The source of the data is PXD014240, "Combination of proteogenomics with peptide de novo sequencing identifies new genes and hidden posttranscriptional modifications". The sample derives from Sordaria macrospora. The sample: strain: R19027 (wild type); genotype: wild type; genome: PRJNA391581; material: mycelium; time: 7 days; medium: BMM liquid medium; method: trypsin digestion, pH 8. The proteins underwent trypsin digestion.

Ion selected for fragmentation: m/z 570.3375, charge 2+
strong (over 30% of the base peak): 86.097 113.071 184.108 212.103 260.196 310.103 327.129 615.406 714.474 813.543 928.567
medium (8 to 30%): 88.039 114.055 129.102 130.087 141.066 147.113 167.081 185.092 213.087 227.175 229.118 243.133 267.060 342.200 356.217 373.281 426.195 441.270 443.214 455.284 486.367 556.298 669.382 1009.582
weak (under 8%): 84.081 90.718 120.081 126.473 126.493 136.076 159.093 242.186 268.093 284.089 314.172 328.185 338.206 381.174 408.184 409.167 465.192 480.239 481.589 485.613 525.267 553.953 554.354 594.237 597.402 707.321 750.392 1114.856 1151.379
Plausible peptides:
- (+26)-NADVVELLLK (moderate)
Neutral mass: 1138.660 Da
Peak assignments:
147.113 → y1
260.196 → y2
373.281 → y3
486.367 → y4
615.406 → y5
714.474 → y6
813.543 → y7
928.567 → y8
141.066 → b1
212.103 → b2
327.129 → b3
426.195 → b4
525.267 → b5
129.102 → y1-H2O
130.087 → y1-NH3
242.186 → y2-H2O
597.402 → y5-H2O
310.103 → b3-NH3
408.184 → b4-H2O
409.167 → b4-NH3
113.071 → a1
184.108 → a2
227.175 → LL internal
229.118 → VE internal
243.133 → EL internal
314.172 → DVV internal
328.185 → VVE internal
338.206 → ELL-H2O internal
342.200 → VEL internal
356.217 → ELL internal
441.270 → VVEL internal
443.214 → DVVE internal
455.284 → VELL internal
84.081 → immonium K-NH3
86.097 → immonium L/I
88.039 → immonium D